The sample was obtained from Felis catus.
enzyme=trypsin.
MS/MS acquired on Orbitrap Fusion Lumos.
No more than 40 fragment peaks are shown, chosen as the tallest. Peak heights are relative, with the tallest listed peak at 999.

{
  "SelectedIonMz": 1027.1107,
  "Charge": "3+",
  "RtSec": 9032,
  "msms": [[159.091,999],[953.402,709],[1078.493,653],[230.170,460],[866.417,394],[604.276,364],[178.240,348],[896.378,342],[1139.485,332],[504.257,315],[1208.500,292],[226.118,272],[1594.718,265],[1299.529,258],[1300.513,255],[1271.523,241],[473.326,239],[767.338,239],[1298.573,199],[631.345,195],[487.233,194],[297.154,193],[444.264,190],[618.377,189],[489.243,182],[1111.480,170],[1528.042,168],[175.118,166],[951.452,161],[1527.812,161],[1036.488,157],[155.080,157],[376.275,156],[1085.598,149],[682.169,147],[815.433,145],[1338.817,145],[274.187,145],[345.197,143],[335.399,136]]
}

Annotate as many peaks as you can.
175.118 (y1 +R), 504.257 (y4 +PTM), 866.417 (y7 +FTN), 1078.493 (y9 +PD), 1298.573 (y11 +GY), 1594.718 (y15), 345.197 (b1 +(+229.16)-D), 489.243 (b3 +GS), 604.276 (b4 +D), 767.338 (b5 +Y), 896.378 (b6 +E), 953.402 (b7 +G), 1139.485 (b8 +W), 487.233 (y4-NH3), 1111.480 (a8), 155.080 (int. PG), 226.118 (int. PGA), 297.154 (int. PGAA), 159.091 (W immonium), 230.170 (tag ion)

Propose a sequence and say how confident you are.
(+229.16)-DGSDYEGWC(+57.02)WPGAAGYPDFTNPTMR (confidence 99%)

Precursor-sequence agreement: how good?
We calculate m/z 1027.1111, so the error is -0.4 ppm.

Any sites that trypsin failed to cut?
The peptide contains none.

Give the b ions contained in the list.
b1, b3, b4, b5, b6, b7 and b8.

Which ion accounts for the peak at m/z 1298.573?
That peak, m/z 1298.573, is y11: the last 11 residues (GYPDFTNPTMR), charge 1+.